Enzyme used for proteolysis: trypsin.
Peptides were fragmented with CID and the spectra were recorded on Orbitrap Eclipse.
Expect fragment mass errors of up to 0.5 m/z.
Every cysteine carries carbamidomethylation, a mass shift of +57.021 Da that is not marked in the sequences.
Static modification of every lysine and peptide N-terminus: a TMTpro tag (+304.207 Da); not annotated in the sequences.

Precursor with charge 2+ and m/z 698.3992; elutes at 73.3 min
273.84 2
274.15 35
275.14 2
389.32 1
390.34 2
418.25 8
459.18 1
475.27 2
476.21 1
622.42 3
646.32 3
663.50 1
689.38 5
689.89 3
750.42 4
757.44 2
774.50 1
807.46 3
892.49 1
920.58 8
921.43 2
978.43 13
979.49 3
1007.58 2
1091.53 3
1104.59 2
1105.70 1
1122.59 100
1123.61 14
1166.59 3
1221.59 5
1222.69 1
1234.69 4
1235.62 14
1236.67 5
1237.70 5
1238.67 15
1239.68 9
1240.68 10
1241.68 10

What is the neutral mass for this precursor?
1394.784 Da, found by subtracting 1.00728 from the m/z and multiplying the difference by 2.

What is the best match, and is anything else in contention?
{"LGFQGISDVR": 0.99}

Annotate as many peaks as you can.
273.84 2 none
274.15 35 y2
275.14 2 none
389.32 1 none
390.34 2 a1
418.25 8 b1
459.18 1 none
475.27 2 b2
476.21 1 none
622.42 3 b3
646.32 3 y6
663.50 1 none
689.38 5 precursor-H2O 2+
689.89 3 none
750.42 4 b4
757.44 2 none
774.50 1 none
807.46 3 b5
892.49 1 none
920.58 8 b6
921.43 2 none
978.43 13 y9
979.49 3 y9 isotope
1007.58 2 b7
1091.53 3 none
1104.59 2 b8-H2O
1105.70 1 none
1122.59 100 b8
1123.61 14 b8 isotope
1166.59 3 none
1221.59 5 b9
1222.69 1 b9 isotope
1234.69 4 none
1235.62 14 none
1236.67 5 none
1237.70 5 none
1238.67 15 none
1239.68 9 none
1240.68 10 none
1241.68 10 none

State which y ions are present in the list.
y2, y6 and y9.

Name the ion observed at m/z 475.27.
m/z 475.27 = b2; the first 2 residues (LG), charge 1+.

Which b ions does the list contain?
b1, b2, b3, b4, b5, b6, b7, b8 and b9.

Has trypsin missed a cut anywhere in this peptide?
Zero missed sites.